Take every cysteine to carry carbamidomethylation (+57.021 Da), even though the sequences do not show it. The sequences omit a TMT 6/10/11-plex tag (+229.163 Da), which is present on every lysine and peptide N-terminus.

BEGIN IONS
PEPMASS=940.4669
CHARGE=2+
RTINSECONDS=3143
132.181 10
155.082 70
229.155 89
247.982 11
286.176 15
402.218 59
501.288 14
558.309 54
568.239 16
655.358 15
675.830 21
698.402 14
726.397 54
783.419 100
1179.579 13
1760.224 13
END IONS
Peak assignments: y2 at 229.155; y3 at 286.176; b2 at 402.218; b3 at 501.288; b4 at 558.309; b5 at 655.358; b6 at 726.397; b7 at 783.419; b11 at 1179.579; a6 at 698.402; GP internal at 155.082; PP[+15.9949]GENG internal at 568.239
Interpretation: GDVGPAGPP[+15.9949]GENGMIGPL [90%]; alternatively GDVGPAGP[+15.9949]PGENGMIGPL [5%]
The site of the modification is ambiguous.
Mods: oxidation on P9; Calculated mass: 1878.9349 Da; Mass error: -8.3 ppm; From protein: Collagen alpha-2(I) chain isoform X1 (col1a2, Q6IQX2); Taxon: Danio rerio; Stretches of unproven order: G1-D2, P8-E11, N12-I15, P17-L18

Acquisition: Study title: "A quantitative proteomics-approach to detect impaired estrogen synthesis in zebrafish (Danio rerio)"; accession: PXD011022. Biological source: Danio rerio. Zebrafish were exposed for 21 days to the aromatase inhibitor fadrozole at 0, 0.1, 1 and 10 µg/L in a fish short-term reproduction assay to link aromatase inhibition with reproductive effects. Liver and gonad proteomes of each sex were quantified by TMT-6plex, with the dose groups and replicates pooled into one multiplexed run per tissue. Digestion enzyme: trypsin. Mass spectrometer used: Q Exactive.